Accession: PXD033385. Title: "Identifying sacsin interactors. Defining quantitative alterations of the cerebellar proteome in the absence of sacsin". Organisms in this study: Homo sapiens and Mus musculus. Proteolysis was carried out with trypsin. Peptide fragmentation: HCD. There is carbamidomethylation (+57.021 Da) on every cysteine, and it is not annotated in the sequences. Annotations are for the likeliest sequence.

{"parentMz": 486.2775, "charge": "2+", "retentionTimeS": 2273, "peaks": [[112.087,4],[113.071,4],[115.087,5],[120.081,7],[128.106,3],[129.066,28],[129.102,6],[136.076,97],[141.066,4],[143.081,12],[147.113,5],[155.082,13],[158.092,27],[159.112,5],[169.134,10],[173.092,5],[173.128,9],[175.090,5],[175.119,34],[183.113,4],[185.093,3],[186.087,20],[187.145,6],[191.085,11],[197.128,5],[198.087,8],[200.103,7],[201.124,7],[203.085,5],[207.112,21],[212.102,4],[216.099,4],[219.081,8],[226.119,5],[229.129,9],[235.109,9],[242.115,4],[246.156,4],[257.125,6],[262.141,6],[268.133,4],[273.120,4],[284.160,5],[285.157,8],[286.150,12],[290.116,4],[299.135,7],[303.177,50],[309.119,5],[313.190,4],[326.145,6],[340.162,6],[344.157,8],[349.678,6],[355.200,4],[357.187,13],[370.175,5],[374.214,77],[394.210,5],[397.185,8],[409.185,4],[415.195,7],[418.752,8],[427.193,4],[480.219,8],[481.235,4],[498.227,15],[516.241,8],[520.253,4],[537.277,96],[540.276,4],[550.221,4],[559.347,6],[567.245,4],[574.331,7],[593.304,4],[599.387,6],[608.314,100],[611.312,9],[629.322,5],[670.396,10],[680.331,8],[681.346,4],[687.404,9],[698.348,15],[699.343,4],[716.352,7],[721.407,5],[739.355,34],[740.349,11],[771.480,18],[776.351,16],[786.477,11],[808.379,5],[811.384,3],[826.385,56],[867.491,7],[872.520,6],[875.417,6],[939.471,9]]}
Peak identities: 147.113: y1 | 262.141: y2 | 559.347: y5 | 687.404: y6 | 786.477: y7 | 186.087: b2 | 285.157: b3 | 129.102: y1-H2O | 268.133: b3-NH3 | 158.092: a2
Potential peptides:
1. NAVQALIDK (prob. 0.90)
Elemental formula: C42H74N12O14 | Explained intensity: 8% | Stretches of unproven order: N1-A2, A5-I7
Another precursor seems to contribute: AGAGSATLSMAYAGAR, charge 3, m/z 485.57; its peaks: 129.066: b2 | 175.119: y1 | 200.103: b3 | 246.156: y2 | 257.125: b4 | 303.177: y3 | 344.157: b5 | 374.214: y4 | 415.195: b6 | 516.241: b7 | 537.277: y5 | 608.314: y6 | 739.355: y7 | 826.385: y8 | 939.471: y9